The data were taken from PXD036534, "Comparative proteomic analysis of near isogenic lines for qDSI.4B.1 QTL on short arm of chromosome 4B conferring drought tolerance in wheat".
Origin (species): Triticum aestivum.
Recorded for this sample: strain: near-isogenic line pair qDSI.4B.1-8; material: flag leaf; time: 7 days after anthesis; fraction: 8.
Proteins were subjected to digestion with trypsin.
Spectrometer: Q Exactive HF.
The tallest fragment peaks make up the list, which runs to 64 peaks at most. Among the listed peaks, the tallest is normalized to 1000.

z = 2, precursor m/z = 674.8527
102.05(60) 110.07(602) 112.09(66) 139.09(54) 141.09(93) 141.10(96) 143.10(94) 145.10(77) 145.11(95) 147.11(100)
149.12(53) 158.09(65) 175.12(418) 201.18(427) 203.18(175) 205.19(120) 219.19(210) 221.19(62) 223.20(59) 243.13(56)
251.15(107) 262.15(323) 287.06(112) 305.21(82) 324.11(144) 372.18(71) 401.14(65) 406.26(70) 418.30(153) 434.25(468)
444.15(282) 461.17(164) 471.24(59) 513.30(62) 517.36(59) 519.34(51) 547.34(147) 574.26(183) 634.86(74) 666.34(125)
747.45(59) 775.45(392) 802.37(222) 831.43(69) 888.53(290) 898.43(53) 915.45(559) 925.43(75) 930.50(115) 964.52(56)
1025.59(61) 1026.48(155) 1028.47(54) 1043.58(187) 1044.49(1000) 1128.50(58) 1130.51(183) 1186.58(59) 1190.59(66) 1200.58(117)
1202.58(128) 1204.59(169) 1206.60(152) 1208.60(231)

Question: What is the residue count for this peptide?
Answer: 8 residues in total.

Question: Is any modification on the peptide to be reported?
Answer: Yes, specifically an iTRAQ 8-plex tag on the N-terminus and methylthio (MMTS) blocking on C7.

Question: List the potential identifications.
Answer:
  [iTRAQ8plex]-ELEVIHC[Methylthio]R | 99%

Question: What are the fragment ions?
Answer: 102.05 immonium E | 110.07 immonium H | 112.09 immonium R-17 | 158.09 y1-17 | 175.12 y1 | 243.13 internal LE | 251.15 internal IH | 287.06 internal HC[Methylthio] | 324.11 y2 | 406.26 a1 | 434.25 b1 | 444.15 y3-17 | 461.17 y3 | 513.30 b6^2 | 519.34 a2 | 547.34 b2 | 574.26 y4 | 666.34 precursor-17^2 | 747.45 a4 | 775.45 b4 | 802.37 y6 | 888.53 b5 | 898.43 y7-17 | 915.45 y7 | 1025.59 b6

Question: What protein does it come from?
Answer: Chlorophyll a-b binding protein, chloroplastic (WHAB1.6, P04784), residues 97 to 104 (shared; other genes: 52).

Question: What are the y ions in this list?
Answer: y1, y2, y3, y4, y6 and y7.

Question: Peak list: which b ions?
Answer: b1, b2, b4, b5 and b6.